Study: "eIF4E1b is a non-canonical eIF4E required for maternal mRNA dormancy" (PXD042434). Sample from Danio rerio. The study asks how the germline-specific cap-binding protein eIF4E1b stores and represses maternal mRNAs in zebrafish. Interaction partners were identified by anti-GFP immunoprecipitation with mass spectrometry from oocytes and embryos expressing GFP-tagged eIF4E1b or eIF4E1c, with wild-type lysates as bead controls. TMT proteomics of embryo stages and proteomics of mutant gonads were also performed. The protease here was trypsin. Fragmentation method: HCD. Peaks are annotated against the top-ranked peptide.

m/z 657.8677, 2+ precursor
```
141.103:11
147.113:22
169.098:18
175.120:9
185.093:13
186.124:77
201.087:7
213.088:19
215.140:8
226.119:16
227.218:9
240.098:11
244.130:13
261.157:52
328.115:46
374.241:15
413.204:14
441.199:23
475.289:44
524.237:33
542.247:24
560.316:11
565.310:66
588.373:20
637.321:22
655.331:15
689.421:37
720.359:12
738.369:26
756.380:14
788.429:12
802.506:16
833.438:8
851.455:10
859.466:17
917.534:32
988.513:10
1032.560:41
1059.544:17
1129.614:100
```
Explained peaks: 147.113: y1 +K, 261.157: y2 +N, 374.241: y3 +I, 475.289: y4 +T, 588.373: y5 +I, 689.421: y6 +T, 802.506: y7 +L, 917.534: y8 +D, 1032.560: y9 +D, 1129.614: y10 +P, 565.310: y10++, 186.124: b2 +GK, 244.130: y2-NH3, 169.098: b2-NH3, 185.093: internal PD-CO, 213.088: internal PD, 215.140: internal LT, 328.115: internal PDD, 441.199: internal PDDL, 542.247: internal PDDLT, 655.331: internal PDDLTI
Top candidate: GKPDDLTITINK
Reliability: 99%
Modifications: none
Theoretical neutral mass: 1313.7191 Da
Mass error: +1.3 ppm
Intensity explained: 72%
Bond coverage: 10 of 11
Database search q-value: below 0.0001
Precursor neutral mass: 1313.721 Da
Order not fixed by the main ion series: G1-K2